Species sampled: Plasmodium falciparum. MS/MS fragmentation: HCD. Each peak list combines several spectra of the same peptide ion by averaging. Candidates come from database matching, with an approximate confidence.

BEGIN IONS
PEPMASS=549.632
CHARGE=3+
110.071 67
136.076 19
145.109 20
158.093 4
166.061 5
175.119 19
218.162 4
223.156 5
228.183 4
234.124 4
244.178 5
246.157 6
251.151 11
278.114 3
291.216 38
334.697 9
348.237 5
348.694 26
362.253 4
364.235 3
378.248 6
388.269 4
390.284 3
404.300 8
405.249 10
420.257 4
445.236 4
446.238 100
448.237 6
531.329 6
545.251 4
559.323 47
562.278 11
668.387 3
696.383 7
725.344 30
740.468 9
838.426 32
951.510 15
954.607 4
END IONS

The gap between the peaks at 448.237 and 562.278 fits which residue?
The gap is 114.041, which matches asparagine (N), residue mass 114.043.

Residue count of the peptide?
It contains 12 residues.

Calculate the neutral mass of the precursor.
A neutral mass of 1645.874 Da follows from (m/z − 1.00728) × 3.

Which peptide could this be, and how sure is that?
(itraq4)-VSDIHLLYNC(cam)IR (99%)

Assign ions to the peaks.
110.07 immonium H, 136.08 immonium Y, 145.11 intact tag, 158.09 y1-NH3, 175.12 y1, 223.16 internal IH-CO, 244.18 b1, 251.15 internal IH, 278.11 internal YN, 348.69 b5++, 364.24 internal IHL, 446.24 b3, 448.24 y3, 531.33 a4, 545.25 y4-NH3, 559.32 b4, 562.28 y4, 668.39 a5, 696.38 b5, 725.34 y5, 838.43 y6, 951.51 y7

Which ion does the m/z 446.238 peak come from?
The peak at m/z 446.238 is the ion b3, which here means the first 3 residues (VSD), charge 1+.

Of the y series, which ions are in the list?
y1, y3, y4, y5, y6 and y7.

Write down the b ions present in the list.
b1, b3, b4 and b5.